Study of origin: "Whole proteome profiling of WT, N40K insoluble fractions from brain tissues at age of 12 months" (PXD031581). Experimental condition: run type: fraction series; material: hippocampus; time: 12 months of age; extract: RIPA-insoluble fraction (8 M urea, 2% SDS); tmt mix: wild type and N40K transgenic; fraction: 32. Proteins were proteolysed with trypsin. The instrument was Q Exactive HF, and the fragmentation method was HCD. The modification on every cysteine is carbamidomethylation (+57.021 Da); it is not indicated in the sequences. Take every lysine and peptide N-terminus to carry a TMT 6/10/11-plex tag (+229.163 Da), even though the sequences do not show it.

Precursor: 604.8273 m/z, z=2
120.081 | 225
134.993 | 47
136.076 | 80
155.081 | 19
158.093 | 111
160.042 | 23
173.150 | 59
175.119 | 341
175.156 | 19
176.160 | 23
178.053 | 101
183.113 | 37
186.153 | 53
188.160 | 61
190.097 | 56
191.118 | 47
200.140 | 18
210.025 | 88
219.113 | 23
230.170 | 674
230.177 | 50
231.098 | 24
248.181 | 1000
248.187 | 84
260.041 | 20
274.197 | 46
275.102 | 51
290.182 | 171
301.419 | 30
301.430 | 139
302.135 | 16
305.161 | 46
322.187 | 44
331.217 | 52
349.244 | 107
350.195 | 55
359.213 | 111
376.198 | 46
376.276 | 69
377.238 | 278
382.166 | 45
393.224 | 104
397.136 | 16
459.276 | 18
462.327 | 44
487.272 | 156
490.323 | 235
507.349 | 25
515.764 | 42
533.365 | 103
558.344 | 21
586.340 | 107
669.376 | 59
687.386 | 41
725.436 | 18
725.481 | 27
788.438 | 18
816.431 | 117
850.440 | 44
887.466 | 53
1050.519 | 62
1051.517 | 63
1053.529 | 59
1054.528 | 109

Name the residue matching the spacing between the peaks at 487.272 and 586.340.
That is a gap of 99.068, so it matches valine (V) (residue mass 99.068).

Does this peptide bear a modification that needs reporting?
None to report.

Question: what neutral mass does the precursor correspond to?
Applying (m/z − 1.00728) × 2 yields 1207.640 Da.

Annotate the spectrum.
- 120.08: immonium F
- 158.09: y1-NH3
- 175.12: y1
- 230.17: tag ion
- 302.14: TEA internal
- 305.16: y2-NH3
- 322.19: y2
- 331.22: a1
- 359.21: b1
- 376.20: y3-NH3
- 393.22: y3
- 459.28: a2
- 487.27: b2
- 558.34: a3
- 586.34: b3
- 669.38: b4-H2O
- 687.39: b4
- 788.44: a5
- 816.43: b5
- 850.44: y7
- 887.47: b6

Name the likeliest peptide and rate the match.
1) EQVTEAFR: 99%

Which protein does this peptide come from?
Kinase (Itpkb, B2RXC2), residues 830 to 837.

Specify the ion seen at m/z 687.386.
m/z 687.386 is labelled b4, which refers to the first 4 residues (EQVT), charge 1+.

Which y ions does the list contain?
y1, y2, y3 and y7.

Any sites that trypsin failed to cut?
No missed sites.